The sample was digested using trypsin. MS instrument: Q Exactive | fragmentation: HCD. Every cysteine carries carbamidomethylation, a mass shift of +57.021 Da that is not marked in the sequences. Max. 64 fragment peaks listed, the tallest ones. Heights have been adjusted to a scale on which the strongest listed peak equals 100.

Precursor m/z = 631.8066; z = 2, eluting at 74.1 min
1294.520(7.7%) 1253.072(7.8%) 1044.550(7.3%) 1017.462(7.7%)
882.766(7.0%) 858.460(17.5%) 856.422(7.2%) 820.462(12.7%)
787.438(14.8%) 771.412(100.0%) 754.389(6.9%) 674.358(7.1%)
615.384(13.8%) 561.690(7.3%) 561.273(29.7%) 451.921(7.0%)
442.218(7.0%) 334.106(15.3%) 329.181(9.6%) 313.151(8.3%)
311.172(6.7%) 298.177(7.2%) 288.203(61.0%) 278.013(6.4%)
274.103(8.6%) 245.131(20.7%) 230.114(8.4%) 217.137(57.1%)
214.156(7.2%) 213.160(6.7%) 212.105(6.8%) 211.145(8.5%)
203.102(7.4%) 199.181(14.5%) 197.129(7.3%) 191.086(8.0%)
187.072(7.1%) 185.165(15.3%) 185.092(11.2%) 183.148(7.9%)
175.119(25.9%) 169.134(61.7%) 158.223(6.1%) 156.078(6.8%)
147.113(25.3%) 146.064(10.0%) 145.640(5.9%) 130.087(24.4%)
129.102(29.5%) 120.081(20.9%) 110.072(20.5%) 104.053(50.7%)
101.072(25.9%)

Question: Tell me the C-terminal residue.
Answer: R, that is, arginine.

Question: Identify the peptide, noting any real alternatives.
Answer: MSDAAGDIVDIR 0.99

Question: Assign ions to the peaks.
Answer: imm. M at 104.053 | y1 at 175.119 | a2 at 191.086 | int. SDA at 274.103 | y2 at 288.203 | b3 at 334.106 | y5 at 615.384 | y7 at 787.438 | y8 at 858.460 | y10 at 1044.550

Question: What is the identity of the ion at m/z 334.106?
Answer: Assignment for m/z 334.106: b3, i.e. the first 3 residues (MSD), charge 1+.

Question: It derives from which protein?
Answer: Unconventional prefoldin RPB5 interactor 1 (URI1, O94763), residues 151 to 162.

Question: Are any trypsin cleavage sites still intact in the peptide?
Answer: No.

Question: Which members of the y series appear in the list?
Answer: y1, y2, y5, y7, y8 and y10.